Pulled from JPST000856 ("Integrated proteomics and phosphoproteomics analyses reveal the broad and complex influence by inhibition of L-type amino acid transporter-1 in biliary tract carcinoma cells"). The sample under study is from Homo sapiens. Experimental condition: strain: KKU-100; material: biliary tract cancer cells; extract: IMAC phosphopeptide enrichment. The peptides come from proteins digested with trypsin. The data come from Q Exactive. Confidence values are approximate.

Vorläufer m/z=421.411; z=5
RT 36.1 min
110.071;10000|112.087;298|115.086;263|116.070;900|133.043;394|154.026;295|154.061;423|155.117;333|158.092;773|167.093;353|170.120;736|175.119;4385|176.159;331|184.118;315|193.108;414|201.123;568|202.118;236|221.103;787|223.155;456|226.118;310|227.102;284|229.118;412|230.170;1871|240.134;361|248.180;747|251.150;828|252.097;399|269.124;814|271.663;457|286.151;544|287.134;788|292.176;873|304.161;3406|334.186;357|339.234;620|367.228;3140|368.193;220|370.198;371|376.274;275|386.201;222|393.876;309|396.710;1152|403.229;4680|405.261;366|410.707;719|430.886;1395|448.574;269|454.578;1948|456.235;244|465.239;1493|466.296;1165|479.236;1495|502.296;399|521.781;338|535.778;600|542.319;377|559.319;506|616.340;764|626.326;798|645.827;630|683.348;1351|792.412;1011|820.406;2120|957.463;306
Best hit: (tmt)-HVC(cam)GHHLHT(ph)VGGVVER
Conf.: secure, 99%
Other candidates: none close
Modifications: a TMT 6/10/11-plex tag on the N-terminus, carbamidomethylation on C3 and phosphorylation on T9; Calculated monoisotopic mass: 2102.0196 Da; Intensity explained: 72%; Bonds covered: 13 of 15; From protein: RELT-like protein 1 (RELL1, Q8IUW5); Measured neutral mass: 2102.019 Da; Residues whose order the peaks leave open: H8-V10
Marked peaks:
m/z 110.071: immonium H
m/z 112.087: immonium R-NH3
m/z 133.043: immonium C(cam)
m/z 158.092: y(1)-NH3
m/z 175.119: y(1)
m/z 184.118: b(1)^2
m/z 201.123: int(VE-CO)
m/z 202.118: y(3)^2
m/z 223.155: int(HL-CO)
m/z 229.118: int(VE)
m/z 230.170: cleaved tag
m/z 251.150: int(HL)
m/z 286.151: y(2)-H2O
m/z 287.134: y(2)-NH3
m/z 304.161: y(2)
m/z 339.234: a(1)
m/z 367.228: b(1)
m/z 386.201: y(3)-NH3
m/z 403.229: y(3)
m/z 410.707: b(5)^2
m/z 466.296: b(2)
m/z 479.236: b(6)^2
m/z 502.296: y(4)
m/z 535.778: b(7)^2
m/z 559.319: y(5)
m/z 616.340: y(6)
m/z 626.326: b(3)
m/z 645.827: b(9)-H3PO4^2
m/z 683.348: b(4)
m/z 792.412: a(5)
m/z 820.406: b(5)
m/z 957.463: b(6)